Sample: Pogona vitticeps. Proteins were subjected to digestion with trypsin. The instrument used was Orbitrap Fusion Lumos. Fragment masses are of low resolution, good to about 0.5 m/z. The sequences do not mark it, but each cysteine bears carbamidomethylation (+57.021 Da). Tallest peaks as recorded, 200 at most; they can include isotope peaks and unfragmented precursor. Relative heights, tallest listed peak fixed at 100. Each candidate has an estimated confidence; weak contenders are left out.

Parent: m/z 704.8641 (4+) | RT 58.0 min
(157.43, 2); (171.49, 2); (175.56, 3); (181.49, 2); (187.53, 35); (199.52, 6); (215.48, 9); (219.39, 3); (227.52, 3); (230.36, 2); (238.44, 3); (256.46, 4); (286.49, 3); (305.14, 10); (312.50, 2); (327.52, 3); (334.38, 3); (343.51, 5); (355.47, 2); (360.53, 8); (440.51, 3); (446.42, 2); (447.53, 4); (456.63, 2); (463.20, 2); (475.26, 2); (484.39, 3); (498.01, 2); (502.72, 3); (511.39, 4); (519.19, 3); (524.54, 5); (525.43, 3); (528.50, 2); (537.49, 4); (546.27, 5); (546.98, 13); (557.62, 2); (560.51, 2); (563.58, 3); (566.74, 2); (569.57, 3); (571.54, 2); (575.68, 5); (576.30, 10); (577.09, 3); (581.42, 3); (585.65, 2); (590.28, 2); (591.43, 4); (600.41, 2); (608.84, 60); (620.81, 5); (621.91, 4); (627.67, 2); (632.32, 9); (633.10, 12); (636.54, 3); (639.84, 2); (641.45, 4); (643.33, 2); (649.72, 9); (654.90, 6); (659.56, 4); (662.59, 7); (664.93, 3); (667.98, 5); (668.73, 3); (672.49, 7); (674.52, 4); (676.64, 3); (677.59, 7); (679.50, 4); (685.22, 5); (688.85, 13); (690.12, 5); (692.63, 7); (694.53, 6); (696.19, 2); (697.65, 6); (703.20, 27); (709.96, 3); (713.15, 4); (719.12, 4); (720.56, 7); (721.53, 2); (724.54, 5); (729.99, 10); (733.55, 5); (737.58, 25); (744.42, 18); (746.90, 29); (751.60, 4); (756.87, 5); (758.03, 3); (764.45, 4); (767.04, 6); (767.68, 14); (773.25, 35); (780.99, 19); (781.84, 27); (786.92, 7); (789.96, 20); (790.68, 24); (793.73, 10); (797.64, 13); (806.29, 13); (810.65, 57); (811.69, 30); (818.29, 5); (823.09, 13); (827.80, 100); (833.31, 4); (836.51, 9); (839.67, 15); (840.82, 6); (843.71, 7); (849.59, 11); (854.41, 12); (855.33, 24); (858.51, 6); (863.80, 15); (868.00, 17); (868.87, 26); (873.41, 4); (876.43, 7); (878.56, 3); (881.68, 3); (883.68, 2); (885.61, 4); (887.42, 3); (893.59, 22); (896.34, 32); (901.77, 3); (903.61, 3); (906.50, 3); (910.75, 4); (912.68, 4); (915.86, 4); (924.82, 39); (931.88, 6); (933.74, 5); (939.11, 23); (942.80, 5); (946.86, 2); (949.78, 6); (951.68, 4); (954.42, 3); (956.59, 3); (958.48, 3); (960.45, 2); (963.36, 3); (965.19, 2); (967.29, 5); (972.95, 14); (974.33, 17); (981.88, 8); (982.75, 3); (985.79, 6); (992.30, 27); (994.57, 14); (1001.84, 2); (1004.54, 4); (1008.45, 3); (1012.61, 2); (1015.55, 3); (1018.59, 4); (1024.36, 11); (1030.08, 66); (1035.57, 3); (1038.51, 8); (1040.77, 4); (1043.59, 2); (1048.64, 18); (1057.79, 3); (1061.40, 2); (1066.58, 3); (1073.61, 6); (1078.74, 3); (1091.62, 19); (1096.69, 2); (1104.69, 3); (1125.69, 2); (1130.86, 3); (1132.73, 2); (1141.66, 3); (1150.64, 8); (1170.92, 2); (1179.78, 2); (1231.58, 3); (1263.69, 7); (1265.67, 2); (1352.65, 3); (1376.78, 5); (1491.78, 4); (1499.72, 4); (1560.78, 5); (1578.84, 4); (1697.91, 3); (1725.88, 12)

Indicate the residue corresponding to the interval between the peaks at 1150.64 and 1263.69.
Gap: 113.05 | Match: leucine or isoleucine (L/I) | Residue mass: 113.08

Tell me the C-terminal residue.
Arginine, symbol R.

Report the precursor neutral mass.
With 1.00728 as the proton mass, (m/z − 1.00728) × 4 = 2815.427 Da.

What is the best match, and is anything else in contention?
LLDGHIRETDLLDSFPTGVEPAQHR (prob. 99%)

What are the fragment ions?
mz,ion
511.39,y4
836.51,y7
893.59,y8
994.57,y9
1091.62,y10
1035.57,b9
1150.64,b10
1263.69,b11
1376.78,b12
688.85,b12++
1491.78,b13
1578.84,b14
789.96,b14++
1725.88,b15
863.80,b15++
780.99,b14-H2O++
737.58,y6 or b13-H2O++

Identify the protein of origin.
non-specific serine/threonine protein kinase (ALPK3, A0ABM5EWX4), residues 584 to 608.

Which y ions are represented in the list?
y4, y7, y8, y9 and y10.

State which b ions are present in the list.
b9, b10, b11, b12, b13, b14 and b15.

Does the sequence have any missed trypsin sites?
Missed cleavages: 1; C-terminal to R7.